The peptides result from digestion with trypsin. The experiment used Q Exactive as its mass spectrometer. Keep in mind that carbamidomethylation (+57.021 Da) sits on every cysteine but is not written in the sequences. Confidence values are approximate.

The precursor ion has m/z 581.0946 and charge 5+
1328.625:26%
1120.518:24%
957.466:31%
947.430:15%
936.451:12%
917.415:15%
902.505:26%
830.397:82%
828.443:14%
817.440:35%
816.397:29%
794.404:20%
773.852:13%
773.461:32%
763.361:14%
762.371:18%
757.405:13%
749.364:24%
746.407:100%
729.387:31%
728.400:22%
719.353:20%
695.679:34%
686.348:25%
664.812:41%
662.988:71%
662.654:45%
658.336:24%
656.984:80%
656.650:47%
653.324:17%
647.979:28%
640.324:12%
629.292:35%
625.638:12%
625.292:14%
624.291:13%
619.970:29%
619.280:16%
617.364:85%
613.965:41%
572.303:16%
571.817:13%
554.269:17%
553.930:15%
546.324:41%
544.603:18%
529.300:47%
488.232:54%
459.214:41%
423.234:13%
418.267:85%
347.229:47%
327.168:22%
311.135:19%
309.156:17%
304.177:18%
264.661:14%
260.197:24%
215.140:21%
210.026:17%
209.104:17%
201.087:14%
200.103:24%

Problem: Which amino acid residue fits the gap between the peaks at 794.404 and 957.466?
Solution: A difference of 163.062 is observed; it matches tyrosine (Y), residue mass 163.063.

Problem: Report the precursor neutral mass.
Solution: 2900.437 Da = 5 × (m/z − 1.00728).

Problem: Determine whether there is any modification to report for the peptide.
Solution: Modifications to report: none.

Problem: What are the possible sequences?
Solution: ITAHAYHYYHAPPHPTQVAEAQASLK, probability 99%

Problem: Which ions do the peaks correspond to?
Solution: 200.103 -> internal-AQ, 201.087 -> internal-AE, 209.104 -> internal-AH, 215.140 -> b2, 260.197 -> y2, 264.661 -> y5-18^2, 309.156 -> internal-PTQ-18, 327.168 -> internal-PTQ, 347.229 -> y3, 418.267 -> y4, 423.234 -> b4, 529.300 -> y5-17, 546.324 -> y5, 553.930 -> b14^3, 554.269 -> b14^3 iso1, 617.364 -> y6, 619.970 -> b16^3, 629.292 -> b10^2, 658.336 -> internal-PPHPTQ, 662.654 -> b17^3, 662.988 -> b17^3 iso1, 664.812 -> b11^2, 695.679 -> b18^3, 719.353 -> b19^3, 728.400 -> y7-18, 729.387 -> y7-17, 746.407 -> y7, 762.371 -> b20^3, 794.404 -> b7, 817.440 -> y8, 830.397 -> b14^2, 957.466 -> b8, 1120.518 -> b9, 1328.625 -> b11

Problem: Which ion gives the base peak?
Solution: m/z 746.407 represents y7, namely the last 7 residues (EAQASLK), charge 1+.

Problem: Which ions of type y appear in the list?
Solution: y2, y3, y4, y5, y6, y7 and y8.